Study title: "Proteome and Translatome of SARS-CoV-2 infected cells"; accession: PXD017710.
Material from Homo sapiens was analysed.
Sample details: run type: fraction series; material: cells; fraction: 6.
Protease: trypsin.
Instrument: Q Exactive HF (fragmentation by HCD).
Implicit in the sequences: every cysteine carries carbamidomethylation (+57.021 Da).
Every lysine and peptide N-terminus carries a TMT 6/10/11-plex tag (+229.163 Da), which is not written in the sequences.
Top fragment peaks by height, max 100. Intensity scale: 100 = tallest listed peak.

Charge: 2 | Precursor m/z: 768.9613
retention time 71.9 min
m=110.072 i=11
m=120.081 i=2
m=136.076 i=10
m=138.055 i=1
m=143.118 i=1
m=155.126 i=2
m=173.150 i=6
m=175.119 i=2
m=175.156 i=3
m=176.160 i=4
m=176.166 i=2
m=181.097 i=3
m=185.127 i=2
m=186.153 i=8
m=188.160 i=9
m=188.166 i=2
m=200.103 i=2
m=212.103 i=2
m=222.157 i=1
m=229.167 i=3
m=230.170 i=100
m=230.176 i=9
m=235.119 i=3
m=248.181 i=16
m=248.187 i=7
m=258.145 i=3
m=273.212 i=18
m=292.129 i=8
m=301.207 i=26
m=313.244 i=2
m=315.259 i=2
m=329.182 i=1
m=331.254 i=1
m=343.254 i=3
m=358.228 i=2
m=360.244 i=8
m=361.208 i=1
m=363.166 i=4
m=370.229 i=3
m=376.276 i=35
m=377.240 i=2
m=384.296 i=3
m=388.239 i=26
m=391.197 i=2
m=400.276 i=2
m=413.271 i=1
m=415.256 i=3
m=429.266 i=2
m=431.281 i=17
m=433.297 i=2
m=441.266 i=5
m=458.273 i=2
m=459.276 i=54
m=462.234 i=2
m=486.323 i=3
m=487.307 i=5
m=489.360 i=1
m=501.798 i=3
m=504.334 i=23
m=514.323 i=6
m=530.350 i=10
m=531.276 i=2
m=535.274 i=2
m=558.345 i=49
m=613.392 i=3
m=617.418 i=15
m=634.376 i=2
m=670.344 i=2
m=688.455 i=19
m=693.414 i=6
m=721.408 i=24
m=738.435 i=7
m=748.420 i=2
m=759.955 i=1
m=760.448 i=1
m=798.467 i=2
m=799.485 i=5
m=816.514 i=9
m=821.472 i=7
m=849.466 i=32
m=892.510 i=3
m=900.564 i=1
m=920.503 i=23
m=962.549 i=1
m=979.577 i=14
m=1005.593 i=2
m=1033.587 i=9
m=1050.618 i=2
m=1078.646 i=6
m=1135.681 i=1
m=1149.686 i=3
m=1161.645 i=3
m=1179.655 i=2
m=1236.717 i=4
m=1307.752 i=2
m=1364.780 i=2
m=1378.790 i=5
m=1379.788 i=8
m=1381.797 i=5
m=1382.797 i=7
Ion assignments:
376.276 → y1
504.334 → y2
617.418 → y3
688.455 → y4
816.514 → y5
979.577 → y6
1078.646 → y7
1149.686 → y8
1236.717 → y9
301.207 → b1
388.239 → b2
459.276 → b3
558.345 → b4
721.408 → b5
849.466 → b6
920.503 → b7
1033.587 → b8
1161.645 → b9
486.323 → y2-H2O
487.307 → y2-NH3
799.485 → y5-NH3
962.549 → y6-NH3
370.229 → b2-H2O
441.266 → b3-H2O
273.212 → a1
360.244 → a2
431.281 → a3
530.350 → a4
693.414 → a5
821.472 → a6
892.510 → a7
1005.593 → a8
759.955 → p-H2O++
760.448 → p-NH3++
185.127 → AL internal
200.103 → QA internal
258.145 → SAV internal
292.129 → YQ internal
363.166 → YQA internal
391.197 → VYQ internal
462.234 → AVYQ internal
136.076 → imm(Y)
230.170 → whole tag
Best hit: ASAVYQALQK, near certain
Chemical formula: C64[13C]8H119N15[15N]2O19; Explained intensity: 76%; Cleavages seen: 9 of 9; Protein match: Lysophospholipase-like protein 1 (LYPLAL1, Q5VWZ2); Location: 154-163